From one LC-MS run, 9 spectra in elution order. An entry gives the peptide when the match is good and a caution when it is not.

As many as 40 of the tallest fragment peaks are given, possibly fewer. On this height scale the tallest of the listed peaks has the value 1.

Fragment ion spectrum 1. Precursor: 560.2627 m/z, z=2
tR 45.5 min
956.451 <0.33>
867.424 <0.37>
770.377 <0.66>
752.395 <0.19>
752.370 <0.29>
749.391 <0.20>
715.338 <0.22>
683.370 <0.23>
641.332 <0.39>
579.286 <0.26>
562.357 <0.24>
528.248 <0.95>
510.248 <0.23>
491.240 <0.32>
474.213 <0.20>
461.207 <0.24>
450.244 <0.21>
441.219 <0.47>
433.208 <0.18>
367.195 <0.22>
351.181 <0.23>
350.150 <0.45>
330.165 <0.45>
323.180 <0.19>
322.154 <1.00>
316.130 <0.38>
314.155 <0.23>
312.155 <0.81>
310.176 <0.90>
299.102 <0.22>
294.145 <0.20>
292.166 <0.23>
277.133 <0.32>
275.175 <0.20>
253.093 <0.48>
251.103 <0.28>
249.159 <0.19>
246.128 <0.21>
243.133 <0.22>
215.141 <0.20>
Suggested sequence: YWEISMYK - 0.99
Mods: none
Elemental formula: C54H74N10O14S
Calculated mass: 1118.5107 Da
Peak annotations: 215.141 = internal EI-CO | 243.133 = internal EI | 292.166 = y2-H2O | 310.176 = y2 | 312.155 = internal EIS-H2O | 316.130 = internal WE | 322.154 = a2 | 330.165 = internal EIS | 350.150 = b2 | 441.219 = y3 | 461.207 = internal EISM | 528.248 = y4 | 641.332 = y5 | 752.370 = y6-H2O | 770.377 = y6 | 956.451 = y7

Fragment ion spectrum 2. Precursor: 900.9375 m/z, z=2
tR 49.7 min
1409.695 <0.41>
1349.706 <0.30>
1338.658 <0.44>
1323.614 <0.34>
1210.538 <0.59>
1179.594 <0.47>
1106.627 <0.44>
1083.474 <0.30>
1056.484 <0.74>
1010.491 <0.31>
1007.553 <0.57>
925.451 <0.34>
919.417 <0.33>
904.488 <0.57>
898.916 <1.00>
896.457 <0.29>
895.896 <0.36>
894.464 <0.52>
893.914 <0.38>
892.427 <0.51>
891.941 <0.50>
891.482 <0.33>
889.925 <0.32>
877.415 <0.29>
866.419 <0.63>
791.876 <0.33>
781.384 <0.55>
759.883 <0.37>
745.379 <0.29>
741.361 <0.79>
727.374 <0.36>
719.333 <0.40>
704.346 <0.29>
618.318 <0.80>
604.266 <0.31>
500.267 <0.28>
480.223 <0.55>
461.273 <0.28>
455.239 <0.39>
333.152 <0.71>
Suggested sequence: AFTPTQVMGM[Oxidation]M[Oxidation]LSNLK - 0.75 or AFTPTQVM[Oxidation]GM[Oxidation]MLSNLK - 0.05 or AFTPTQVM[Oxidation]GMM[Oxidation]LSNLK - 0.05
The site of the modification is ambiguous.
Peak annotations, assuming the first: 461.273 = y4 | 727.374 = b7-H2O | 741.361 = y13²⁺ | 745.379 = b7 | 759.883 = y14-CH4SO²⁺ | 791.876 = y14²⁺ | 891.941 = precursor-H2O²⁺ | 892.427 = precursor-NH3²⁺ | 925.451 = y8 | 1056.484 = y9

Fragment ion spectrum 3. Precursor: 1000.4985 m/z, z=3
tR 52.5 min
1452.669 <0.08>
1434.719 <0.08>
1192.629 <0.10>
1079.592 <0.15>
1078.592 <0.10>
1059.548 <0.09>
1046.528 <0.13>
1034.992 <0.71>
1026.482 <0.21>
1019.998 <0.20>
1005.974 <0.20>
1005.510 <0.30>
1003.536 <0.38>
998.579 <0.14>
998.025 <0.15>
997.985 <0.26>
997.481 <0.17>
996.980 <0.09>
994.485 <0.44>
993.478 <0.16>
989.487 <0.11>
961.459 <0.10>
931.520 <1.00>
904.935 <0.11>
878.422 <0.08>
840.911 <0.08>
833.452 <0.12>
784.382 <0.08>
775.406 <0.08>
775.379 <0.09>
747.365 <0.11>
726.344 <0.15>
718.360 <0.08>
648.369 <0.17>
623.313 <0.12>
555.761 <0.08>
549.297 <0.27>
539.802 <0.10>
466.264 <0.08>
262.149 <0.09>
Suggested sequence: IVHASDPLQSM[Oxidation]QEINQNFPSVVSSLSR - 0.90
Mods: oxidation on M11
Elemental formula: C128H207N37O44S
Calculated mass: 2998.4818 Da
Peak annotations: 262.149 = y2 | 466.264 = y9²⁺ | 539.802 = y10²⁺ | 549.297 = y5 | 623.313 = b6 | 648.369 = y6 | 833.452 = b8 | 931.520 = y9 | 961.459 = b17²⁺ | 994.485 = precursor-H2O³⁺ | 1019.998 = y18²⁺ | 1026.482 = b18-NH3²⁺ | 1034.992 = b18²⁺ | 1078.592 = y10 | 1192.629 = y11 | 1434.719 = y13 | 1452.669 = b13

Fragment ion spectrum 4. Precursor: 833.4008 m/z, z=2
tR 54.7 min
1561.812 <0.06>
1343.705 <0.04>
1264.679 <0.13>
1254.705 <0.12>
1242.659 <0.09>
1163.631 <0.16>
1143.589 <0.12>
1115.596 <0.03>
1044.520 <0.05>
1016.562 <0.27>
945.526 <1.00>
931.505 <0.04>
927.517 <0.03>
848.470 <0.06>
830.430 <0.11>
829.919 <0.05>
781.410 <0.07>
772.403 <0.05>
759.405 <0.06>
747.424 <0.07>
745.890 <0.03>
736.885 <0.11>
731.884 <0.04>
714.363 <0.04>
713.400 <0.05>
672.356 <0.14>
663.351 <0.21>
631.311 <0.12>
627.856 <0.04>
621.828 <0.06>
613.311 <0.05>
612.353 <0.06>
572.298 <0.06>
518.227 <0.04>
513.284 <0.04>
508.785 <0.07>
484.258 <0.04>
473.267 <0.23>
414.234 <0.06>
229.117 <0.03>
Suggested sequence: IDQVESLM[Oxidation]PLMDMK - 0.35 or IDQVESLMPLM[Oxidation]DMK - 0.15 or IDQVESLMPLMDM[Oxidation]K - 0.10 or other - 0.40
The site of the modification is ambiguous.
Peak annotations, assuming the first: 229.117 = b2

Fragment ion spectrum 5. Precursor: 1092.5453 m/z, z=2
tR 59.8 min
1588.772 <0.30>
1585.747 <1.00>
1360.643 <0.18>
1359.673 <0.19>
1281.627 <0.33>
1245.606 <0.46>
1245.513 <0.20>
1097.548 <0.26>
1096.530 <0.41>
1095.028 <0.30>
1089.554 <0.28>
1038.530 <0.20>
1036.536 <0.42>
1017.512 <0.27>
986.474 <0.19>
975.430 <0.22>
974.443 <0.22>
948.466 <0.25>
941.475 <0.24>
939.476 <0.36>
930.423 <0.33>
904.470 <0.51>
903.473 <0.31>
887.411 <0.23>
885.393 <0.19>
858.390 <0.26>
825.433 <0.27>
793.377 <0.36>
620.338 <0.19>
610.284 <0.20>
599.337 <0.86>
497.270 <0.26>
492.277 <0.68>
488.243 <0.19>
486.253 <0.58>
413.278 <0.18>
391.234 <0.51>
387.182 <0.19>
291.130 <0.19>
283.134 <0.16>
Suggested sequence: LVISGEPENPMNPWGATPFK - 0.99
Mods: none
Elemental formula: C100H150N24O29S
Calculated mass: 2183.0721 Da
Peak annotations: 391.234 = y3 | 413.278 = b4 | 492.277 = y4 | 599.337 = b6 | 620.338 = y6 | 793.377 = y14²⁺ | 825.433 = b8 | 903.473 = y8 | 939.476 = b9 | 986.474 = y18²⁺ | 1017.512 = y9 | 1036.536 = b10 | 1245.606 = y11 | 1281.627 = b12 | 1359.673 = y12 | 1360.643 = b13-H2O | 1585.747 = y14

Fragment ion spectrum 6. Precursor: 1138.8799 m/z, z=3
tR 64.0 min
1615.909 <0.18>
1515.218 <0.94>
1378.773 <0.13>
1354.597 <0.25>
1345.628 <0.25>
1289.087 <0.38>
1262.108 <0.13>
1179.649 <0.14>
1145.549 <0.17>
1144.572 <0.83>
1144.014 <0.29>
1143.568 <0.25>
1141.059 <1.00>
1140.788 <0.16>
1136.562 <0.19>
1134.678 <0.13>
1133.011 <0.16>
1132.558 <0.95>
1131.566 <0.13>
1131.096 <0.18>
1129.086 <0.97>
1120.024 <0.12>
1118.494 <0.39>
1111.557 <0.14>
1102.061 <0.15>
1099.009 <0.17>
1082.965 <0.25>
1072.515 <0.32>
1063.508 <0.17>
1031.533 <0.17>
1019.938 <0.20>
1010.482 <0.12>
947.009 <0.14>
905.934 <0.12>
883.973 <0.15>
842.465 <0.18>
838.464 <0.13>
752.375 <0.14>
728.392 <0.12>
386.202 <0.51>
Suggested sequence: SLGQPELLDLLAQPTNEDITM[Oxidation]EDADDSRPSK - 0.60 or other - 0.40
Peak annotations: 386.202 = b4 | 838.464 = b8 | 1082.965 = y19²⁺ | 1118.494 = y20²⁺ | 1179.649 = b11 | 1289.087 = y23²⁺ | 1345.628 = y24²⁺ | 1378.773 = b13 | 1515.218 = y27²⁺

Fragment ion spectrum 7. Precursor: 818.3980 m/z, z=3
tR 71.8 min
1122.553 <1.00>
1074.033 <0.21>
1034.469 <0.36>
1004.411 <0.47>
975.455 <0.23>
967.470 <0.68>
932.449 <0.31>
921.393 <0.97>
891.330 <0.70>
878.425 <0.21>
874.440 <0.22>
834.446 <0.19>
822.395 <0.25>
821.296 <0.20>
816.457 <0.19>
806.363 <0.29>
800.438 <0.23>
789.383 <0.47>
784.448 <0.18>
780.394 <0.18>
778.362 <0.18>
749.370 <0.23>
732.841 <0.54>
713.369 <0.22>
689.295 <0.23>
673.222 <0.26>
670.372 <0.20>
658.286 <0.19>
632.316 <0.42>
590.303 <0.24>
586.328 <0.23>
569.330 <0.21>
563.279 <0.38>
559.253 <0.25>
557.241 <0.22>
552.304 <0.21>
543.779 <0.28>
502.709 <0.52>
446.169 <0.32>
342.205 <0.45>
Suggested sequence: NAIELQLPSYMDGLEFGMTPAR - 0.60 or QLDALRSRSPSSSSSSVC[Carbamidomethyl]SSPEK as its M+1 isotope - 0.15 or other - 0.25
More than one peptide fits the precursor and some of the fragments.
Peak annotations, assuming the first: 632.316 = y6

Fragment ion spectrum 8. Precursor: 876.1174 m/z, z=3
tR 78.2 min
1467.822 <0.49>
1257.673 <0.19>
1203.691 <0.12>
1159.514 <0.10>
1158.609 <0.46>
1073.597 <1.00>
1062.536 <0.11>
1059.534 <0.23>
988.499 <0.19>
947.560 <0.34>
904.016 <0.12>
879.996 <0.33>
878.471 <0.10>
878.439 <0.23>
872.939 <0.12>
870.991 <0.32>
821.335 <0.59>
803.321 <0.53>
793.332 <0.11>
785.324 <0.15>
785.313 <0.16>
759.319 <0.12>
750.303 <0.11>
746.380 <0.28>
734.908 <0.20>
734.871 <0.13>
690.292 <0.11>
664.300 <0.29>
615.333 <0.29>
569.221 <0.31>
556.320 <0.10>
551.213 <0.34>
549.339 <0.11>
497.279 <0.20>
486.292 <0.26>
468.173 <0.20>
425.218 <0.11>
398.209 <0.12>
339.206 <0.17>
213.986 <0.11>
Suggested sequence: MEADSSTVPIQPIVVAELMEPLEK - 0.90
Mods: none
Elemental formula: C115H192N26O39S2
Calculated mass: 2625.3281 Da
Peak annotations: 486.292 = y4 | 549.339 = internal PIQPI | 615.333 = y5 | 746.380 = y6 | 803.321 = b8-H2O | 821.335 = b8 | 988.499 = y8 | 1059.534 = y9 | 1158.609 = y10 | 1159.514 = b11 | 1257.673 = y11 | 1467.822 = y13

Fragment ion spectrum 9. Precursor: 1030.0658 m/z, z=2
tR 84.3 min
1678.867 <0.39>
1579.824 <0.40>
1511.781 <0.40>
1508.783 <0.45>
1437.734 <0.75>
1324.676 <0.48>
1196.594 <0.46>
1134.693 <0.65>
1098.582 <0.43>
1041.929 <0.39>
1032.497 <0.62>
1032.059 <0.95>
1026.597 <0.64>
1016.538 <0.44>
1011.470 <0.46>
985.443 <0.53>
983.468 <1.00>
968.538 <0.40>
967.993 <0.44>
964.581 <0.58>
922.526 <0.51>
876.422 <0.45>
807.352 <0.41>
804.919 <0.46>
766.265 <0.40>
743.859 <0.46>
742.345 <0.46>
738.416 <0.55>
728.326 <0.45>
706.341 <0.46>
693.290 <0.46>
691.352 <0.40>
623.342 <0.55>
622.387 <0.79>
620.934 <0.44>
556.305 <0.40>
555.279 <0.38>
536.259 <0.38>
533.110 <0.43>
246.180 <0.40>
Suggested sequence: APLVVAAIQTLGNMGESLFK - 0.90
Mods: none
Elemental formula: C93H155N23O27S
Calculated mass: 2058.1183 Da
Peak annotations: 622.387 = b7 | 623.342 = y5 | 964.581 = b10 | 1134.693 = b12 | 1196.594 = y11 | 1324.676 = y12 | 1437.734 = y13 | 1508.783 = y14 | 1579.824 = y15 | 1678.867 = y16

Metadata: Source species: Arabidopsis thaliana. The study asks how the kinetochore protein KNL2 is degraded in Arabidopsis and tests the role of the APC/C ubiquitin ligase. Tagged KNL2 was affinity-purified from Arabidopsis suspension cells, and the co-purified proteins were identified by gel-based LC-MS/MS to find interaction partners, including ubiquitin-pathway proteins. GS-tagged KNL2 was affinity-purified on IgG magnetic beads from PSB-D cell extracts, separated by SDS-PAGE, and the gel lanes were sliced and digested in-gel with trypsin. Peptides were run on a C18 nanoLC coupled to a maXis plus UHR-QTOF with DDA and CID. Sample conditions: extract: IgG bead affinity purification, in-gel tryptic digest. The proteins underwent trypsin digestion. Note that the instrument was maXis.